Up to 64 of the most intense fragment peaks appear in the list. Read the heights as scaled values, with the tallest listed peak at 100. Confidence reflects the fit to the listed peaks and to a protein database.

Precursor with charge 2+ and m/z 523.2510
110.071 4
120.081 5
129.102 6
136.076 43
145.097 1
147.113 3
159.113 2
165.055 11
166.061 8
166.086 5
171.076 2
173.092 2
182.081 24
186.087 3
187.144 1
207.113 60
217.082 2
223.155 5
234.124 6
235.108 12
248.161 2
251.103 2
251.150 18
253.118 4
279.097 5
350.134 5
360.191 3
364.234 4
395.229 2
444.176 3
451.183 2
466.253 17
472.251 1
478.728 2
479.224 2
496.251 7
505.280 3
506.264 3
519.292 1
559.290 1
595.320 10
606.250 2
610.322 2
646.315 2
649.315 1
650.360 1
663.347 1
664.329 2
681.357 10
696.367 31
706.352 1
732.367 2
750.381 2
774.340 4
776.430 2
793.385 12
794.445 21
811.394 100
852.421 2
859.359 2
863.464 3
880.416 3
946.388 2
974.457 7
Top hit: AYDTVRSSF 99%
Molecular formula: C46H68N12O16; Error: -0.2 ppm; Explained intensity: 62%; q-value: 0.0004; Precursor neutral mass: 1044.487 Da; Residues the ladder does not order: none
Annotated peaks: 120.081 = immonium F, 136.076 = immonium Y, 166.086 = y1, 207.113 = a2, 217.082 = internal-DT, 235.108 = b2, 251.103 = internal-YD-28, 253.118 = y2, 279.097 = internal-YD, 350.134 = b3, 451.183 = b4, 472.251 = internal-DTVR, 478.728 = y8-18^2, 479.224 = y4-17, 496.251 = y4, 595.320 = y5, 696.367 = y6, 706.352 = b6, 793.385 = b7, 811.394 = y7, 852.421 = a8, 880.416 = b8, 974.457 = y8

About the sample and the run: The biological source of the sample is Homo sapiens. Experimental condition: extract: HLA-I bound peptides (immunoprecipitation). The peptides were analyzed without enzymatic digestion. Instrument: Orbitrap Fusion Lumos; fragmentation: HCD.